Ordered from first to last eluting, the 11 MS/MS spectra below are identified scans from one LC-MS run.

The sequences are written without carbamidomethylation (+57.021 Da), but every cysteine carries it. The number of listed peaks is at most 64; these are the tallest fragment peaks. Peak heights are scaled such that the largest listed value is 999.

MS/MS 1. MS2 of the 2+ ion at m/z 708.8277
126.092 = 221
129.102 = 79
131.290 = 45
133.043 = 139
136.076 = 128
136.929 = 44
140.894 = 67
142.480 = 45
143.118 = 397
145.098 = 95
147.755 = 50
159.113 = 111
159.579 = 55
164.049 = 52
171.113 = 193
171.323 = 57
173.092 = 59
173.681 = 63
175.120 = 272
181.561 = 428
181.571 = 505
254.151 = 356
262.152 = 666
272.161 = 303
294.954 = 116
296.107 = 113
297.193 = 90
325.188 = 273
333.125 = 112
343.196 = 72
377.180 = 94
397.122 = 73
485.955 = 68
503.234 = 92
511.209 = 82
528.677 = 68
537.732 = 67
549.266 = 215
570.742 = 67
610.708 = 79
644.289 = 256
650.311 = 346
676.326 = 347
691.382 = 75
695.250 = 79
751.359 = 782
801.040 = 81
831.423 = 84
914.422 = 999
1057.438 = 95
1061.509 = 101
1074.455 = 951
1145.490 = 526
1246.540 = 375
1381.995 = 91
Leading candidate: GITACYTTTADSR (confidence 0.99)
Calculated mass: 1415.6351 Da; Error: +4.1 ppm; Precursor neutral mass: 1415.641 Da; Stretches of unproven order: G1-I2, T9-A10
Annotation: 133.043 -> Imm-C(cam), 136.076 -> Imm-Y, 143.118 -> a2, 145.098 -> int TA-CO, 171.113 -> b2, 173.092 -> int TA, 175.120 -> y1, 254.151 -> b3-H2O, 262.152 -> y2, 272.161 -> b3, 325.188 -> b4-H2O, 333.125 -> int TAC, 343.196 -> b4, 377.180 -> y3, 503.234 -> b5, 537.732 -> y9++, 549.266 -> y5, 650.311 -> y6, 751.359 -> y7, 914.422 -> y8, 1074.455 -> y9, 1145.490 -> y10, 1246.540 -> y11

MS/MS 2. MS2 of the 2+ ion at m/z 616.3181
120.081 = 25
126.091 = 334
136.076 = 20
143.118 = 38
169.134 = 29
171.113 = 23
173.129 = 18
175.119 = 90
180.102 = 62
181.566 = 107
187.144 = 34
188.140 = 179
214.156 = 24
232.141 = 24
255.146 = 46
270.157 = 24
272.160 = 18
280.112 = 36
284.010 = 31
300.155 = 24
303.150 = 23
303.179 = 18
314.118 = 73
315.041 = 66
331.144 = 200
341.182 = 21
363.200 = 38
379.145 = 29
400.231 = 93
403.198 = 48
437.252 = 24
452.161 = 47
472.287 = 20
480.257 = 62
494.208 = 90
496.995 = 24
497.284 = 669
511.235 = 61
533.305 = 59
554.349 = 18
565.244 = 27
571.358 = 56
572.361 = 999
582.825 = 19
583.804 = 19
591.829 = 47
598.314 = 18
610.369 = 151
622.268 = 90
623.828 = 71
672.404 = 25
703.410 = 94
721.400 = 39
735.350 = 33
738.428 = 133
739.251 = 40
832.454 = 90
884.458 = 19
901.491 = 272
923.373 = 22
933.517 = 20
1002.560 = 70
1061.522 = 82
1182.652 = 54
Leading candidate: K(+42.01)CYQLPPAGR (confidence 0.98)
Calculated mass: 1230.6179 Da; Error: +3.0 ppm; Precursor neutral mass: 1230.622 Da; Stretches of unproven order: none
Annotation: 126.091 -> Imm-K(ac)-NH3, 136.076 -> Imm-Y, 143.118 -> a1, 175.119 -> y1, 232.141 -> y2, 303.150 -> a2, 303.179 -> y3, 314.118 -> b2-NH3, 331.144 -> b2, 400.231 -> y4, 452.161 -> int CYQ, 480.257 -> y5-NH3, 494.208 -> b3, 497.284 -> y5, 565.244 -> int CYQL, 610.369 -> y6, 622.268 -> b4, 721.400 -> y7-NH3, 735.350 -> b5, 738.428 -> y7, 884.458 -> y8-NH3, 901.491 -> y8, 1061.522 -> y9

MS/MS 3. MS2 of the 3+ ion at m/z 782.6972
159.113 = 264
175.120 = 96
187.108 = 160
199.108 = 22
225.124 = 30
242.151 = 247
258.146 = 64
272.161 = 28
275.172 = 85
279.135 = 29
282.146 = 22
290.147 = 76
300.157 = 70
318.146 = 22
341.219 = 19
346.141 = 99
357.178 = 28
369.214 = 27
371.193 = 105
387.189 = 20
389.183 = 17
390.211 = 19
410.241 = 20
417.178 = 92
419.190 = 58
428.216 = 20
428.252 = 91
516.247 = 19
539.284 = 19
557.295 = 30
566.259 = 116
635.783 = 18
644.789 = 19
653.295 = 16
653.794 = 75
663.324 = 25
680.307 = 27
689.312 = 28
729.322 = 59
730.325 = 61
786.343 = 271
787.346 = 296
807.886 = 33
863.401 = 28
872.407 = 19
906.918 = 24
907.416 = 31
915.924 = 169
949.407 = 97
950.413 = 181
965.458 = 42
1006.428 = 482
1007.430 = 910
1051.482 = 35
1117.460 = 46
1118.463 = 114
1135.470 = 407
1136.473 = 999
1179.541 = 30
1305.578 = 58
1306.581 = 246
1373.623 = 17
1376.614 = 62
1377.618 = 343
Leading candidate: (-17.03)-QAYAVSEK(+42.01)AGHQTSAESWGTGR (confidence 0.90)
Calculated mass: 2345.0673 Da; Error: +1.1 ppm; Precursor neutral mass: 2345.070 Da; Stretches of unproven order: Q1-Y3, K8-A9, G10-H11, T13-S14, A15-E16, S17-W18, G19-G21
Annotation: 175.120 -> y1, 318.146 -> a3, 346.141 -> b3, 389.183 -> a4, 390.211 -> y4, 417.178 -> b4, 516.247 -> b5, 663.324 -> y6, 807.886 -> y15++, 863.401 -> y8, 872.407 -> y16++, 906.918 -> y17-H2O++, 907.416 -> y17-NH3++, 915.924 -> y17++, 965.458 -> y18++, 1051.482 -> y10, 1179.541 -> y11, 1373.623 -> y13

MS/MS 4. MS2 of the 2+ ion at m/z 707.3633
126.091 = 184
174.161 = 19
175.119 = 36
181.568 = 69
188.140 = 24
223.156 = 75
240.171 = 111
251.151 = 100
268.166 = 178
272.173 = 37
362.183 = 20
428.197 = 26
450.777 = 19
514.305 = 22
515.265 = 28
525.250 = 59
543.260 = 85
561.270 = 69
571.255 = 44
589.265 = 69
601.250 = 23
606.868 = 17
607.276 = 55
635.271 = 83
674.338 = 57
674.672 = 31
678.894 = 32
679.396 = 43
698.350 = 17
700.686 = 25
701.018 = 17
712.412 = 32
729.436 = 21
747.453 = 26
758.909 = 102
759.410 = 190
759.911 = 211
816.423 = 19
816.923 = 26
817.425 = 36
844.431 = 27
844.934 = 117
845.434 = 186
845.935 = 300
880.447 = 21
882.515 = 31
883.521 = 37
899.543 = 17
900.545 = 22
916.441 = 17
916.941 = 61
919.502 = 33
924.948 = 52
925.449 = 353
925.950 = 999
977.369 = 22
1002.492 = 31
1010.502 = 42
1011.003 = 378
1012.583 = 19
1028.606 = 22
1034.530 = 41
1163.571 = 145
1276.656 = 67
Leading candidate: HLEDGDVVLFNR (confidence 0.90)
Calculated mass: 1412.7048 Da; Error: +5.1 ppm; Precursor neutral mass: 1412.712 Da; Stretches of unproven order: G5-D6, V7-N11
Annotation: 175.119 -> y1, 223.156 -> a2, 251.151 -> b2, 362.183 -> b3-H2O, 698.350 -> parent-H2O++, 747.453 -> y6, 919.502 -> y8, 1034.530 -> y9, 1163.571 -> y10, 1276.656 -> y11

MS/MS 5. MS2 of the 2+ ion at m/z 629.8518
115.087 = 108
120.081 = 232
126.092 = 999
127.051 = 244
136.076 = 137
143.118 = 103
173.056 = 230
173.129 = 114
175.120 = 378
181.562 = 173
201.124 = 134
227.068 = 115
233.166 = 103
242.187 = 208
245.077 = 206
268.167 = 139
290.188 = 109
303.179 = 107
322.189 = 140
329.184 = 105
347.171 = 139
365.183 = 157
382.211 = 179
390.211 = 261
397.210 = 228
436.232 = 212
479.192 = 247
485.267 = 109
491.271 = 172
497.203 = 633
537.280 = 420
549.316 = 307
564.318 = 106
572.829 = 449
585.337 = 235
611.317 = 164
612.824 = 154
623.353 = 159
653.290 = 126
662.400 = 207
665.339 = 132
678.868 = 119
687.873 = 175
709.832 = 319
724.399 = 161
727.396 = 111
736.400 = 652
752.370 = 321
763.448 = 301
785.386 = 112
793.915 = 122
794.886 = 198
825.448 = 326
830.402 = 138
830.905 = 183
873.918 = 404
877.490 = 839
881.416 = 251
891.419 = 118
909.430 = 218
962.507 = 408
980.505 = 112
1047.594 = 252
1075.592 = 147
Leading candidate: NPK(+42.01)NTIINFR (confidence 0.99)
Calculated mass: 1257.6830 Da; Error: +4.8 ppm; Precursor neutral mass: 1257.689 Da; Stretches of unproven order: none
Annotation: 120.081 -> Imm-F, 126.092 -> Imm-K(ac)-NH3, 143.118 -> Imm-K(ac), 175.120 -> y1, 322.189 -> y2, 329.184 -> int NTI, 365.183 -> b3-NH3, 382.211 -> b3, 436.232 -> y3, 549.316 -> y4, 564.318 -> y9-NH3++, 572.829 -> y9++, 662.400 -> y5, 763.448 -> y6, 877.490 -> y7, 1047.594 -> y8

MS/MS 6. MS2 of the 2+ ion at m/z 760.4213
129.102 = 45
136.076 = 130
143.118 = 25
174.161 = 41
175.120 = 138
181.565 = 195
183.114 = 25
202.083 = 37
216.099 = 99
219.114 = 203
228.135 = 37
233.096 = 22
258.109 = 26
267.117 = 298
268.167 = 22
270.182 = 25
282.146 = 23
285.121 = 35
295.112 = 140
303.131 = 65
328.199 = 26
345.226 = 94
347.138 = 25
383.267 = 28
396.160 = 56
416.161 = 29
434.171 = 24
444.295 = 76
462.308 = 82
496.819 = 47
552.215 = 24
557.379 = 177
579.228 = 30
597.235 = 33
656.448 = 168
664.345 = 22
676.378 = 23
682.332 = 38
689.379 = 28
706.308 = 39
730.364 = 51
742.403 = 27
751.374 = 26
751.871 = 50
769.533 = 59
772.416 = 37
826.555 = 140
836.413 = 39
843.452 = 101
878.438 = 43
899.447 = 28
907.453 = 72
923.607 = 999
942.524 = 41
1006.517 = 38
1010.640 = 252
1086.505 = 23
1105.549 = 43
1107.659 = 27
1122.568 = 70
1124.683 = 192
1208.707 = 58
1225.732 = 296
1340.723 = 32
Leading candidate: YMTNSPGLVLVK(+42.01)R (confidence 0.99)
Calculated mass: 1518.8228 Da; Error: +3.4 ppm; Precursor neutral mass: 1518.828 Da; Stretches of unproven order: Y1-M2
Annotation: 136.076 -> Imm-Y, 143.118 -> Imm-K(ac), 175.120 -> y1, 202.083 -> int NS, 216.099 -> int TN, 233.096 -> int MT, 267.117 -> a2, 268.167 -> int PGL, 270.182 -> int VK(+42.01), 285.121 -> int TNS-H2O, 295.112 -> b2, 303.131 -> int TNS, 328.199 -> y2-NH3, 345.226 -> y2, 347.138 -> int MTN, 383.267 -> int LVK(+42.01), 396.160 -> b3, 434.171 -> int MTNS, 444.295 -> y3, 462.308 -> y8++, 496.819 -> y9-H2O++, 557.379 -> y4, 579.228 -> b5-H2O, 597.235 -> b5, 656.448 -> y5, 769.533 -> y6, 826.555 -> y7, 923.607 -> y8, 1010.640 -> y9, 1107.659 -> y10-NH3, 1124.683 -> y10, 1208.707 -> y11-NH3, 1225.732 -> y11

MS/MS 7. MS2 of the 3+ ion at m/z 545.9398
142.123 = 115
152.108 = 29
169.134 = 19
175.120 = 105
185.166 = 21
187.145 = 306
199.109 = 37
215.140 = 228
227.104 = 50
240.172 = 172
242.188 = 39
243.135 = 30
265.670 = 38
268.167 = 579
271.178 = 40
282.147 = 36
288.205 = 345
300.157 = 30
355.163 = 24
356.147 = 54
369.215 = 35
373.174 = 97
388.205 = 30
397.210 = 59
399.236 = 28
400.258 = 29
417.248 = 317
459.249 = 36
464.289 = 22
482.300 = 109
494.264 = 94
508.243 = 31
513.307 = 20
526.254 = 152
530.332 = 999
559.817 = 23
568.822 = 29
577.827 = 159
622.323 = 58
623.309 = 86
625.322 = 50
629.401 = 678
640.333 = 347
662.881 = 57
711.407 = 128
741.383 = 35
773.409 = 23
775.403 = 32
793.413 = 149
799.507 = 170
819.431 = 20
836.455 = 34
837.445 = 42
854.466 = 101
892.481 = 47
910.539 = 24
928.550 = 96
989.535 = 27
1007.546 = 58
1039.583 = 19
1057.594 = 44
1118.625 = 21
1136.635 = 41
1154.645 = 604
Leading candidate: DPK(+42.01)M(+15.99)GYLNSIFHR (confidence 0.90)
Calculated mass: 1634.7875 Da; Error: +6.1 ppm; Precursor neutral mass: 1634.798 Da; Stretches of unproven order: D1-L7, N8-I10, F11-H12
Annotation: 175.120 -> y1, 459.249 -> y3, 773.409 -> y6

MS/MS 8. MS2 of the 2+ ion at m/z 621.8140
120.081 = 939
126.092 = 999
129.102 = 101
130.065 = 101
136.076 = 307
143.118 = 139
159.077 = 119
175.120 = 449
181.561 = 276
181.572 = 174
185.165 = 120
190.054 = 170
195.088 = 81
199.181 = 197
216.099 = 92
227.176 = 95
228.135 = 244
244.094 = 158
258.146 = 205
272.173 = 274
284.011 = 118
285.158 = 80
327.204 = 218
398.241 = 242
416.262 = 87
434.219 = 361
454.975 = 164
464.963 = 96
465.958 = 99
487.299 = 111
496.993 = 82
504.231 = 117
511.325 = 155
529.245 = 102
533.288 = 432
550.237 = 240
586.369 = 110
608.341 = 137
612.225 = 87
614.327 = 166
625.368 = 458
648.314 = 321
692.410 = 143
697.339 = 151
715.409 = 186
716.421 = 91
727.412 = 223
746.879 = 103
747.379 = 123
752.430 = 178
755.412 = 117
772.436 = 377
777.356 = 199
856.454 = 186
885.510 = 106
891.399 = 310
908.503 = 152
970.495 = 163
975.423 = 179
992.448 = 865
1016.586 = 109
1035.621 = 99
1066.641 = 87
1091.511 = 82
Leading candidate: (+42.01)-MVNELENVPR (confidence 0.90)
Calculated mass: 1241.6074 Da; Error: +4.8 ppm; Precursor neutral mass: 1241.613 Da; Stretches of unproven order: M1-V2, E6-V8
Annotation: 175.120 -> y1, 272.173 -> y2, 614.327 -> y5, 727.412 -> y6, 856.454 -> y7, 970.495 -> y8

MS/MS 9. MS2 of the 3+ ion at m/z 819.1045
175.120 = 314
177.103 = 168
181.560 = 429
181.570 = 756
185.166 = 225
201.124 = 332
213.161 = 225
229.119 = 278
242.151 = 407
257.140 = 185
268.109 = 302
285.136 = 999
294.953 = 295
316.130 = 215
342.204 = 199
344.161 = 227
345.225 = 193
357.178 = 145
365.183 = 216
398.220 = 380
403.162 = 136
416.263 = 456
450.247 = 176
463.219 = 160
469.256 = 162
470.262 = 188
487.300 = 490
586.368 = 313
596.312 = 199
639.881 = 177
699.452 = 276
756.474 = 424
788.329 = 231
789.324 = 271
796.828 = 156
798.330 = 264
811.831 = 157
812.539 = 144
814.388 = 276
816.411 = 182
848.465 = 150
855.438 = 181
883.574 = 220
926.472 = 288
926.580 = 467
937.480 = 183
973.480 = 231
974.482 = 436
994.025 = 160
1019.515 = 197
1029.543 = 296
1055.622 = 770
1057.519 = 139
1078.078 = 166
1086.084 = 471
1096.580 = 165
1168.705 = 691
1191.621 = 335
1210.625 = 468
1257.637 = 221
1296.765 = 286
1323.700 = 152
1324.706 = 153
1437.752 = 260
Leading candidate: FHLAILEGHNINK(+42.01)AEYLFQR (confidence 0.99)
Calculated mass: 2454.2808 Da; Error: +4.4 ppm; Precursor neutral mass: 2454.292 Da; Stretches of unproven order: F1-H2, L6-E7, G8-H9, E15-L17, F18-Q19
Annotation: 175.120 -> y1, 257.140 -> a2, 285.136 -> b2, 398.220 -> b3, 450.247 -> y3, 469.256 -> b4, 816.411 -> y13++, 855.438 -> y6, 926.472 -> y7, 937.480 -> y15++, 994.025 -> y16++, 1029.543 -> y17++, 1086.084 -> y18++, 1096.580 -> y8, 1210.625 -> y9, 1323.700 -> y10, 1324.706 -> y10 iso1, 1437.752 -> y11

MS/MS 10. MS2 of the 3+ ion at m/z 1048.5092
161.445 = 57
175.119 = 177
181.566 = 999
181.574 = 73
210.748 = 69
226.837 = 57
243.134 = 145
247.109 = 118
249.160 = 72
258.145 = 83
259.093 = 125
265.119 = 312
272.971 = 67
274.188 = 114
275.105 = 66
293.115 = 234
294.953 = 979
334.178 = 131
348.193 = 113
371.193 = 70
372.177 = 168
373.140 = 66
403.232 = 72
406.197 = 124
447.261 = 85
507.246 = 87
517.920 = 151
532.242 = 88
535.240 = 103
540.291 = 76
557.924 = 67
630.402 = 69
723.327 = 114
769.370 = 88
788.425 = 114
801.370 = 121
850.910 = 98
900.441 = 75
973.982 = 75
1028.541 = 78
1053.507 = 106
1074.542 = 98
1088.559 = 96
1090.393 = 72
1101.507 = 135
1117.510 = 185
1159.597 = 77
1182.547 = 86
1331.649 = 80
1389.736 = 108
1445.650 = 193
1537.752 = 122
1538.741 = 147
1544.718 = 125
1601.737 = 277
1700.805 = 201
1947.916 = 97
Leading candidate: EYLEEYK(+42.01)SLFVVGVDNVSSQQM(+15.99)HEVR (confidence 0.99)
Calculated mass: 3142.4917 Da; Error: +4.5 ppm; Precursor neutral mass: 3142.506 Da; Stretches of unproven order: E1-Y2, E5-L9, D15-V17, S18-M22
Annotation: 175.119 -> y1, 265.119 -> a2, 274.188 -> y2, 275.105 -> b2-H2O, 293.115 -> b2, 348.193 -> int SLF, 371.193 -> int VGVD, 372.177 -> int LEE, 403.232 -> y3, 406.197 -> b3, 447.261 -> int SLFV, 507.246 -> a4, 535.240 -> b4, 540.291 -> y4, 723.327 -> y12++, 769.370 -> y14-CH4SO++, 801.370 -> y14++, 850.910 -> y15++, 900.441 -> y16++, 973.982 -> y17++, 1053.507 -> y9-CH4SO, 1117.510 -> y9, 1445.650 -> y12, 1544.718 -> y13, 1601.737 -> y14, 1700.805 -> y15

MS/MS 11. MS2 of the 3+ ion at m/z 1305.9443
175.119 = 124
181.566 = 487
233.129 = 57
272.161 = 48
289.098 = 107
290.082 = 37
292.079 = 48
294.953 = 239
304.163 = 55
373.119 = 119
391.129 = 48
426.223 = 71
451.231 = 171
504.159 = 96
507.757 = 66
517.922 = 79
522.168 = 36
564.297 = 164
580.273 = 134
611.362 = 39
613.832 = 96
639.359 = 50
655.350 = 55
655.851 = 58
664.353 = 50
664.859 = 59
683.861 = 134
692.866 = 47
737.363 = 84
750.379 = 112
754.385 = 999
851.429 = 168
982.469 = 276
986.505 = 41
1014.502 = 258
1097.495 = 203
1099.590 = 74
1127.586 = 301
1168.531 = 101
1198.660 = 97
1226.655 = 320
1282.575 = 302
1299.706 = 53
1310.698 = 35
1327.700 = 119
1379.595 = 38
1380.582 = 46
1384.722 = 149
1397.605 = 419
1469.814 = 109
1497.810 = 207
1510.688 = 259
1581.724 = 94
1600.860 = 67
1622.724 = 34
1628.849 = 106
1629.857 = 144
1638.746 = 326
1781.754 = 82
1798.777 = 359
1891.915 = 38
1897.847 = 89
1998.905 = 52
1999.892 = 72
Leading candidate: RPASNIDPYLVTGIMCETVCGAIDNADMTK(+42.01)EFER (confidence 0.99)
Calculated mass: 3914.7947 Da; Error: +4.2 ppm; Precursor neutral mass: 3914.811 Da; Stretches of unproven order: R1-I6, C16-E17, M28-T29
Annotation: 175.119 -> y1, 272.161 -> int TK(+42.01), 289.098 -> int CGA, 290.082 -> int CE, 292.079 -> int MC, 304.163 -> y2, 373.119 -> int CET-H2O, 391.129 -> int CET, 426.223 -> b8++, 451.231 -> y3, 507.757 -> b9++, 522.168 -> int MCET, 564.297 -> b10++, 580.273 -> y4, 611.362 -> a6, 613.832 -> b11++, 639.359 -> b6, 655.350 -> b12-H2O++, 655.851 -> b12-H2O++ iso1, 664.353 -> b12++, 664.859 -> b12++ iso1, 683.861 -> b13-H2O++, 692.866 -> b13++, 737.363 -> b7-NH3, 750.379 -> y5, 754.385 -> b7, 982.469 -> y7, 986.505 -> a9, 1014.502 -> b9, 1097.495 -> y8, 1099.590 -> a10, 1127.586 -> b10, 1168.531 -> y9, 1198.660 -> a11, 1226.655 -> b11, 1282.575 -> y10, 1299.706 -> a12, 1327.700 -> b12, 1379.595 -> y11-H2O, 1380.582 -> y11-NH3, 1384.722 -> b13, 1397.605 -> y11, 1469.814 -> a14, 1497.810 -> b14, 1510.688 -> y12, 1581.724 -> y13, 1600.860 -> a15, 1628.849 -> b15, 1629.857 -> b15 iso1, 1638.746 -> y14, 1781.754 -> y15-NH3, 1798.777 -> y15, 1897.847 -> y16, 1998.905 -> y17, 1999.892 -> y17 iso1

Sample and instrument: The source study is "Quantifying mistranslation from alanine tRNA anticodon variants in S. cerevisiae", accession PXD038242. Sample from Saccharomyces cerevisiae. The sample: material: cells; medium: medium lacking leucine and uracil. The digesting enzyme was trypsin. Acquisition: HCD on Orbitrap Eclipse.